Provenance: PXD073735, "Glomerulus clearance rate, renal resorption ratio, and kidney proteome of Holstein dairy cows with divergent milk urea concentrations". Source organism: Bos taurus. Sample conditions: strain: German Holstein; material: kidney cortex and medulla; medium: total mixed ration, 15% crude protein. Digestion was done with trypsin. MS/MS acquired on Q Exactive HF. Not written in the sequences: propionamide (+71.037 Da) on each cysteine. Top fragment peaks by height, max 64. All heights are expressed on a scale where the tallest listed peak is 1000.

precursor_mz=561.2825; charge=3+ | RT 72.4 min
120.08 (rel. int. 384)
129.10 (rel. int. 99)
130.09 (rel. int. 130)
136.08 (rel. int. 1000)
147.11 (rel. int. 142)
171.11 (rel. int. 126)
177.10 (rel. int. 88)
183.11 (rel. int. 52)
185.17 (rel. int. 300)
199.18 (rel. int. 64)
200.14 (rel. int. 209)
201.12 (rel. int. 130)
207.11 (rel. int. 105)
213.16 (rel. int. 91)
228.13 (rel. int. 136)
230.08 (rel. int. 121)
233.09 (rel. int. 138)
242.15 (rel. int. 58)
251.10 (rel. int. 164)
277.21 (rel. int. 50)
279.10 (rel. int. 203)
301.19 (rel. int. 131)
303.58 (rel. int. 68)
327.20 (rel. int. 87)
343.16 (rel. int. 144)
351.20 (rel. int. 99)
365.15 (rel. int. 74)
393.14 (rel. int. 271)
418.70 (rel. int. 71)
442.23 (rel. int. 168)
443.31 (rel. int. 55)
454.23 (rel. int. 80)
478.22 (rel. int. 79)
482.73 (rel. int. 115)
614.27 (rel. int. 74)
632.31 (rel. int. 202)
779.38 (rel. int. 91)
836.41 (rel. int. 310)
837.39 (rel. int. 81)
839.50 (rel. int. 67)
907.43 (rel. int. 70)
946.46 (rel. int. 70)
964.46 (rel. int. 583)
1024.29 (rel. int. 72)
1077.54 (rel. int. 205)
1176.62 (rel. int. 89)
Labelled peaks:
147.11 → y1+ +K
351.20 → y3+ +GF
632.31 → y6+ +SGH
779.38 → y7+ +F
836.41 → y8+ +G
418.70 → y8++
907.43 → y9+ +A
454.23 → y9++
964.46 → y10+ +G
482.73 → y10++
1077.54 → y11+ +I
1176.62 → y12+ +V
279.10 → b2+ +YD
393.14 → b3+ +N
129.10 → y1-H2O+
130.09 → y1-NH3+
946.46 → y10-H2O+
251.10 → a2+
365.15 → a3+
171.11 → internal IG
185.17 → internal IV-CO
200.14 → internal NI-CO
213.16 → internal IV
228.13 → internal NI
230.08 → internal DN
327.20 → internal NIV
343.16 → internal DNI
120.08 → Imm-F
136.08 → Imm-Y
Top hit: YDNIVIGAGFSGHGFK - 0.99
PTMs: none; Mass error: -0.2 ppm; Matched intensity: 79%; Backbone bonds with an ion: 11 of 15; Protein: Peroxisomal sarcosine oxidase (PIPOX, Q29RU9); Residues: 339-354; Precursor neutral mass: 1680.826 Da